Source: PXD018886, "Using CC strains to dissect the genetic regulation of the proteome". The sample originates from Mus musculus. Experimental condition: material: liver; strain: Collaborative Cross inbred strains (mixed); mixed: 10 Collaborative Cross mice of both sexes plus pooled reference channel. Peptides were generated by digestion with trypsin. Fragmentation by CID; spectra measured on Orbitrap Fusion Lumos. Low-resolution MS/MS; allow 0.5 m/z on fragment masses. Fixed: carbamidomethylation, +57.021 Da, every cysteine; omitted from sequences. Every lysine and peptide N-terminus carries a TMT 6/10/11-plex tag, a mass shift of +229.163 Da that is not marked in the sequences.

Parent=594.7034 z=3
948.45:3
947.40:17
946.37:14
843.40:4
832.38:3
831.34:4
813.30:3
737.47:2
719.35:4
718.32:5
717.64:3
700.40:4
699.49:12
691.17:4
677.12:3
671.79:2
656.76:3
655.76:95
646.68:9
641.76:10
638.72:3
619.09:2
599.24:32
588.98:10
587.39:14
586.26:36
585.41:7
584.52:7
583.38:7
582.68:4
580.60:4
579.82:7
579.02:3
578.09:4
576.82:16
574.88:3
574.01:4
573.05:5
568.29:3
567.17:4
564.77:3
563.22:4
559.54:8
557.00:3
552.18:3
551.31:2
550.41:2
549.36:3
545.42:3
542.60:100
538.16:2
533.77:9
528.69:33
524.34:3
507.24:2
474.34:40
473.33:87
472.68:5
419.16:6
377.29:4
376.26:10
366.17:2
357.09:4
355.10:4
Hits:
#1 FELVIDHLIPK [99%]
Chemical formula: C80[13C]8H142N16[15N]2O20 | Monoisotopic mass: 1781.0857 Da | Error: +1.5 ppm | Bond coverage: 4 of 10 | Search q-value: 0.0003 | Protein: HEAT repeat-containing protein 1 (Heatr1, G3X9B1) | Residues: 952-962 | Species: Mus musculus | Order taken from the database: F1-H7
Fragment assignments: b_7++ 542.60, b_9++ 655.76, y_2+ 473.33, y_3+ 586.26, b_8++ 599.24, y_3+ M+1 587.39, y_4+ 699.49, p-H2O+++ 588.98, y_1+ 376.26, b_7-H2O++ or b_7-NH3++ 533.77